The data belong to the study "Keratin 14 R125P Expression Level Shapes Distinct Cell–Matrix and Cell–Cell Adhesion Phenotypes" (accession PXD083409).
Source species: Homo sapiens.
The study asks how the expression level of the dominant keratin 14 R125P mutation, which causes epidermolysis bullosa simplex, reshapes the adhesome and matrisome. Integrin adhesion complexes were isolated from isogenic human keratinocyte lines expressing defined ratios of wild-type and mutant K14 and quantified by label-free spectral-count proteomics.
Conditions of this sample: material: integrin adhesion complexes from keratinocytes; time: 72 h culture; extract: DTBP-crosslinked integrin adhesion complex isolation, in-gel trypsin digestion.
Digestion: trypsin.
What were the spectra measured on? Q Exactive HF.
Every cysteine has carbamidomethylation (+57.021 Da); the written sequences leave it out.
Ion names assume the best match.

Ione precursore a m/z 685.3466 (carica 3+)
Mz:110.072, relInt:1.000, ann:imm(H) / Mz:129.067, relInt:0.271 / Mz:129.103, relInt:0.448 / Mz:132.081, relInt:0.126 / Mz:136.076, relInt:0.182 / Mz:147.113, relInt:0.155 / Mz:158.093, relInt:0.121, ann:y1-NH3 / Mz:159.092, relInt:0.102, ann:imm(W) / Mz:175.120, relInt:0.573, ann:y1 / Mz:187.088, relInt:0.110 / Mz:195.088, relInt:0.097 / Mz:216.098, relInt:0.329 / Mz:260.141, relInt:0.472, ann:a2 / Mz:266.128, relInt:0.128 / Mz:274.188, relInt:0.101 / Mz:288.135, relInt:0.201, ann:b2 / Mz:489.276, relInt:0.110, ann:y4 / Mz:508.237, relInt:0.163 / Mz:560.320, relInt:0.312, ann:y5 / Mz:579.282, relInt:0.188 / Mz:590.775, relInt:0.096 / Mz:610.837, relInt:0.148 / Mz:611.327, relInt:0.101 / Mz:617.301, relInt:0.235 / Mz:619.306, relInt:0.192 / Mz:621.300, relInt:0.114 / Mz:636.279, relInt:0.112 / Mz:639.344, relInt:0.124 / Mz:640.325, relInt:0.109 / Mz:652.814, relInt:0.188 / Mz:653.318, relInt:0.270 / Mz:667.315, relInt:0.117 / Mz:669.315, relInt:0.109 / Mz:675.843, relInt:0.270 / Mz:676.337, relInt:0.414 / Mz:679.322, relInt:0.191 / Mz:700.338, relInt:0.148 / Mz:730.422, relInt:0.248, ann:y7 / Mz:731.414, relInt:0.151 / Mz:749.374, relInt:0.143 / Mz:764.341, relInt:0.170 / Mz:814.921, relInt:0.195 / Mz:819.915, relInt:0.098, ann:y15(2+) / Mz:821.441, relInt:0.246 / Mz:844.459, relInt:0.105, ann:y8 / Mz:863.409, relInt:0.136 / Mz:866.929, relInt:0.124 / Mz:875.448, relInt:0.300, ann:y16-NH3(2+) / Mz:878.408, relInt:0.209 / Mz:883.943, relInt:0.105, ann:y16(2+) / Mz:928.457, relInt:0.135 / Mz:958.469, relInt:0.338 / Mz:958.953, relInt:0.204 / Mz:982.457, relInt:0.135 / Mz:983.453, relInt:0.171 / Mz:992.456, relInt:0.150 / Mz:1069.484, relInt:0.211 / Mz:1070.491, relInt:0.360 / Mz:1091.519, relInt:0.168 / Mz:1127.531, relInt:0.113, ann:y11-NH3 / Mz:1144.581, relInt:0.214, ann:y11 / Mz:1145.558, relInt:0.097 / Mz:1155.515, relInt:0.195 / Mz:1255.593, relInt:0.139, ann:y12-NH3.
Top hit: TWQKTHQGENNGLANSIR
Confidence in the match: probable, 90%
Modifications: none; Elemental formula: C86H136N30O29; Calculated monoisotopic mass: 2053.0089 Da; Intensity explained: 32%; Bonds covered: 8 of 17; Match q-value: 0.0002; Taxon: Homo sapiens; Observed mass: 2053.018 Da; Residues whose order the peaks leave open: T1-W2, K4-Q7, G8-N10, G12-L13, N15-I17